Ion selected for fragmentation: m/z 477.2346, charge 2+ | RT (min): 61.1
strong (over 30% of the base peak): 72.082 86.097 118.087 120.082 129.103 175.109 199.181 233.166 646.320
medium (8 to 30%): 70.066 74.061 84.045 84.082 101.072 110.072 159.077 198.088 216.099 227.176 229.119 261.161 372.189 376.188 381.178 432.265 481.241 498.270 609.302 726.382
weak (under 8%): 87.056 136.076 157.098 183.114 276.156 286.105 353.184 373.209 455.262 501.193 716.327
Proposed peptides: {"FLDSTNTGV": "confident, 98%"}
PTMs: none
Molecular formula: C41H64N10O16
Monoisotopic mass: 952.4502 Da
Precursor mass error: +4.7 ppm
Share of listed intensity explained: 62%
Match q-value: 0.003
Species: Homo sapiens
Measured neutral mass: 952.455 Da
Residues the ladder does not order: F1-L2, S4-N6
Fragment ions: 120.082 (imm F) | 72.082 (imm V) | 233.166 (a(2)) | 86.097 (imm L/I) | 118.087 (y(1)) | 175.109 (y(2)) | 74.061 (imm T) | 261.161 (b(2)) | 376.188 (b(3)) | 216.099 (int TN) | 159.077 (int TG) | 229.119 (int LD) | 198.088 (int TN-H2O) | 372.189 (y(4)-H2O) | 87.056 (imm N) | 276.156 (y(3)) | 157.098 (y(2)-H2O)

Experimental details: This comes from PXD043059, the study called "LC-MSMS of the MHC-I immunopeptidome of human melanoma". The sample was obtained from Homo sapiens. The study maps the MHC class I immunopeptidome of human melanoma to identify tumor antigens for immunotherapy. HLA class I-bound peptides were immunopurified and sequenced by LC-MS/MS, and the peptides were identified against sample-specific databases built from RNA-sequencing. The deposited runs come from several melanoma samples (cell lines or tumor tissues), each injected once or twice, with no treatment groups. Conditions of this sample: extract: MHC class I immunoprecipitated peptides. No protease digestion was performed before the peptides were measured. Instrument used: orbitrap.